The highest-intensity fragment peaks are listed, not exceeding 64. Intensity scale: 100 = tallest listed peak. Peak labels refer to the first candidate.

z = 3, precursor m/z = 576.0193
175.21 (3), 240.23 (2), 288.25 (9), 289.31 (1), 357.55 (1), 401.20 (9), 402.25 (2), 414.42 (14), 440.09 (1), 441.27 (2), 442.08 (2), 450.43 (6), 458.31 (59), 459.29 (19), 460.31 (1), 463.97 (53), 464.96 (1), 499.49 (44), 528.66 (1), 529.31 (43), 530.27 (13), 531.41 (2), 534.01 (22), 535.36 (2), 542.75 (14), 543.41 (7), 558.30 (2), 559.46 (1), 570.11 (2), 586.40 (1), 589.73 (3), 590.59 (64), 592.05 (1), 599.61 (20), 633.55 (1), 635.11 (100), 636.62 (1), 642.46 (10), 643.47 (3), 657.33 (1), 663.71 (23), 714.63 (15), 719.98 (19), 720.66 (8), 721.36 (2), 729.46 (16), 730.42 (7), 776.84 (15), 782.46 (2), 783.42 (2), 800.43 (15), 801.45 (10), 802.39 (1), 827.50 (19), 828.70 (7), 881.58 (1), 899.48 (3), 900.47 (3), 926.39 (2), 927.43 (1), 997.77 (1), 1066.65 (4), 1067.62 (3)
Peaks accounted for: 175.21: y1; 288.25: y2; 401.20: y3; 402.25: y3+i; 414.42: b2 or b7(2+); 450.43: y9(2+); 458.31: y4; 459.29: y4+i; 463.97: b8(2+); 499.49: b9(2+); 529.31: y5; 530.27: y5+i; 534.01: b10-H2O(2+); 542.75: b10(2+); 590.59: b11-H2O(2+); 599.61: b11(2+); 635.11: b12(2+); 642.46: y6; 643.47: y6+i; 663.71: b13(2+); 719.98: b14(2+); 729.46: y7; 730.42: y7+i; 776.84: b15(2+); 783.42: y8-NH3; 800.43: y8; 801.45: y8+i; 827.50: b7; 899.48: y9; 1066.65: b10-H2O; 1067.62: b10-H2O+i
First choice: (tmt)-ALGDAGLVASLAGLLR (prob. 0.99)
PTMs: a TMT 6/10/11-plex tag on the N-terminus
Formula: C74[13C]4H137N20[15N]O22
Monoisotopic mass: 1725.0352 Da
Mass error: +0.5 ppm
Cleavages seen: 9 of 15
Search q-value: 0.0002
Protein: Uncharacterized protein (PAPYR_9225, A0ABQ8UDK3)
Species: Paratrimastix pyriformis
Measured neutral mass: 1725.036 Da
Stretches of unproven order: A1-L7

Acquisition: The sample derives from Paratrimastix pyriformis. Sample conditions: material: cells; tmt channels: differential centrifugation subcellular fractions (LOPIT). For digestion, trypsin was used. The mass spectrometer used was Orbitrap Fusion, with CID as the fragmentation method. Fragments were measured at unit resolution, so match them within 0.5 m/z.